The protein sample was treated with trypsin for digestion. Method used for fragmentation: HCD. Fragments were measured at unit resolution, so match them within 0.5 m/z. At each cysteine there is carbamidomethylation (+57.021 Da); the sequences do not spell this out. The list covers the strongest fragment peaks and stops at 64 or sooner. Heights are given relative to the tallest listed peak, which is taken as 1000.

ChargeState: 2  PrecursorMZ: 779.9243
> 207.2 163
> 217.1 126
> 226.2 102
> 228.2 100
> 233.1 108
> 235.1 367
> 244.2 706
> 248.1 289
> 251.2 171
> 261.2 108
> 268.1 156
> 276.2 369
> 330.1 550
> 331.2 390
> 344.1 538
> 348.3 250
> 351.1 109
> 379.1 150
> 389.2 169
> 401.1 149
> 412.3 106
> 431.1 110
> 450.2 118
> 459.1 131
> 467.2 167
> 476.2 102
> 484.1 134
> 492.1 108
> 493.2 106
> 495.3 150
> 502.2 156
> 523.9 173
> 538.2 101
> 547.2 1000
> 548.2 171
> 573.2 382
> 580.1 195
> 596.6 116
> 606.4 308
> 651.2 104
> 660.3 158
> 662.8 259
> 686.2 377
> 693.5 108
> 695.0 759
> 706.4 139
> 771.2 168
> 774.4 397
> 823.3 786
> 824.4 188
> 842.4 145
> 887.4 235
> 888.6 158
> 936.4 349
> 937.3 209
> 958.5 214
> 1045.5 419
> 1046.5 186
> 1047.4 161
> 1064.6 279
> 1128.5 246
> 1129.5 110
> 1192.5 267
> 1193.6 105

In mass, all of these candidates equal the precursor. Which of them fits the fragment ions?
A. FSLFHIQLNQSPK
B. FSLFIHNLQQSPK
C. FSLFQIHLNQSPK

Answer: C (FSLFQIHLNQSPK).

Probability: 99%
What each peak is:
* 823.3 = y7
* 244.2 = y2
* 330.1 = b3-H2O
* 344.1 = y6++
* 573.2 = y5
* 686.2 = y6
* 235.1 = b2
* 936.4 = y8
* 606.4 = y10++ or b5-NH3
* 1064.6 = y9
* 662.8 = y11++
* 348.3 = b3
* 937.3 = y8 M+1
* 824.4 = y7 M+1
* 771.2 = precursor-H2O++
* 467.2 = a4
* 207.2 = a2
* 495.3 = b4
* 706.4 = y12++
* 459.1 = y4
* 217.1 = b2-H2O
* 412.3 = y7++
* 226.2 = y2-H2O